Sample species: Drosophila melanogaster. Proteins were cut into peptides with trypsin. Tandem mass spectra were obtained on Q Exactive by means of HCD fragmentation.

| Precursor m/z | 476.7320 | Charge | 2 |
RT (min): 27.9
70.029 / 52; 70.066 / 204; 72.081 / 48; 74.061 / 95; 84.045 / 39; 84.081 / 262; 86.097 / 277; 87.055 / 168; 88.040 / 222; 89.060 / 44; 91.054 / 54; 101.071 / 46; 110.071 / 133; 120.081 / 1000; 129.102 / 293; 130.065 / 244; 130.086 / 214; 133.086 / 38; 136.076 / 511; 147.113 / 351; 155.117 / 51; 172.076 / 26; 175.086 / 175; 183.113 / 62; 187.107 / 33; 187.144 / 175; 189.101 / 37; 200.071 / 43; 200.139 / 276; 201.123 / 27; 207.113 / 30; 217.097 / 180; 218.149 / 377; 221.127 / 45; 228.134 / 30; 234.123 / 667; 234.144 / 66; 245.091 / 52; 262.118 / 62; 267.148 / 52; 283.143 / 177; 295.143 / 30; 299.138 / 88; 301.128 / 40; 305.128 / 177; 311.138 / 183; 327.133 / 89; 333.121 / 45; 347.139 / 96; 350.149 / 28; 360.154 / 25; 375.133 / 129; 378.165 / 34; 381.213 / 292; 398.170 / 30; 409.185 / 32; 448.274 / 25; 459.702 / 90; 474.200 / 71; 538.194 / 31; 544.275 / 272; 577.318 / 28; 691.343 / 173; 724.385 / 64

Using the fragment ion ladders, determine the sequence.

Given a precursor m/z of 476.7320 and a charge of 2+, the neutral mass equals 951.449 Da.

y-ion ladder, read starting at the C-terminus, from H2O plus a proton (19.018):
y1 147.113: +128.095 = K
y2 218.149: +71.036 = A
y3 381.213: +163.064 = Y
y4 544.275: +163.062 = Y
y5 691.343: +147.068 = F
Subtract the last y ion from the whole peptide (MH+): 261.11 = tentatively F + N, order unknown

Reading from the N-terminal end, the b series starts at a proton (1.007):
b2 262.118: +261.111 = tentatively F + N, order unknown
b3 409.185: +147.067 = F

Putting the steps together: (261.111 Da)FYYAK. This is not a full sequence.

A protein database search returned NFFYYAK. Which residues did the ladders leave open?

The gap of 261.111 is NF, calculated 261.111.
The peptide's calculated mass is 951.449 Da.

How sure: 98%
Fragment annotation: 84.081: imm K-NH3 | 87.055: a_1 | 120.081: imm F | 129.102: y_1-H2O | 130.086: y_1-NH3 | 136.076: imm Y | 147.113: y_1 | 200.139: y_2-H2O | 201.123: y_2-NH3 | 218.149: y_2 | 234.123: a_2 | 245.091: b_2-NH3 | 262.118: b_2 | 267.148: internal-FF-CO | 283.143: internal-FY-CO | 295.143: internal-FF | 299.138: internal-YY-CO | 311.138: internal-FY | 327.133: internal-YY | 381.213: y_3 | 398.170: internal-YYA | 409.185: b_3 | 474.200: internal-FYY | 544.275: y_4 | 691.343: y_5